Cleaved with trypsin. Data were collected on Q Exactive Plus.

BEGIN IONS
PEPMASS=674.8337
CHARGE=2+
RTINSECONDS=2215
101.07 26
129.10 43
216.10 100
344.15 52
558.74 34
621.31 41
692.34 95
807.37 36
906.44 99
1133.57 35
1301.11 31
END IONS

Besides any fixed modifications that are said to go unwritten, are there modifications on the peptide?
None.

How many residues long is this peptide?
It has 13 residues.

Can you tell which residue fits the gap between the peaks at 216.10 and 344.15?
It works out to 128.05, which fits glutamine (Q) (residue mass 128.06).

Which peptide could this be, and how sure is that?
1. SQQVVDAGFGANR (confidence 99%)

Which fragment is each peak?
y6+ at 621.31; y7+ +A at 692.34; y8+ +D at 807.37; y9+ +V at 906.44; y11+ +QV at 1133.57; b2+ +SQ at 216.10; b3+ +Q at 344.15; imm(Q) at 101.07

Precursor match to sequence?
Error -0.2 ppm vs. calculated m/z 674.8338.

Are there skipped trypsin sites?
Zero missed sites.

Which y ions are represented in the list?
y6, y7, y8, y9 and y11.